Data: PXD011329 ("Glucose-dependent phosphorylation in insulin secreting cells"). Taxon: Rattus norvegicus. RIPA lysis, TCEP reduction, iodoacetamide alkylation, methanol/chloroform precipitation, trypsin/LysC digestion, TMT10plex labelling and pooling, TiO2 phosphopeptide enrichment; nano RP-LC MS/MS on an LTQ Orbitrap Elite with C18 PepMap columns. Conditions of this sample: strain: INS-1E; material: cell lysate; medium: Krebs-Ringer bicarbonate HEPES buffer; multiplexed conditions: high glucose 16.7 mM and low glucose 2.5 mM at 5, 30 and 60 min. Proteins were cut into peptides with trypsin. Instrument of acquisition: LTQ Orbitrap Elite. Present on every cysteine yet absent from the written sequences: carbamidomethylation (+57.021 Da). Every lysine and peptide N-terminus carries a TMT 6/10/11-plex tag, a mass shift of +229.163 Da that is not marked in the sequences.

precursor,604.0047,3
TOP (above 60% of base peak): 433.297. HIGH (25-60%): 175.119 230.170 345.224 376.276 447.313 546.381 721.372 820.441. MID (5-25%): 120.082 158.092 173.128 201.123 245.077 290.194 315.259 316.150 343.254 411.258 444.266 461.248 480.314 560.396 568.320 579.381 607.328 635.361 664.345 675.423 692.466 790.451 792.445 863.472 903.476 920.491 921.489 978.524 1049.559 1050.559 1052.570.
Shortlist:
1) VDYGGVTVDELGK (prob. 0.99)
PTMs: only the fixed ones | Formula: C75[13C]8H134N16[15N]2O26 | Calculated monoisotopic mass: 1808.9926 Da | Precursor mass error: -0.2 ppm | Matched intensity: 55% | Backbone bonds with an ion: 11 of 12 | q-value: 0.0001 | From protein: Phosphatidylethanolamine-binding protein 1 (Pebp1, P31044) | Position in protein: 27-39 | Organism: Rattus norvegicus | Measured neutral mass: 1808.992 Da
Identified fragments:
173.13 internal-VT-CO
201.12 internal-VT
230.17 cleaved tag
245.08 internal-DE
316.15 internal-TVD
376.28 y1
433.30 y2
444.27 b2
546.38 y3
607.33 b3
664.35 b4
675.42 y4
721.37 b5
790.45 y5
792.45 a6
820.44 b6
903.48 b7-H2O
921.49 b7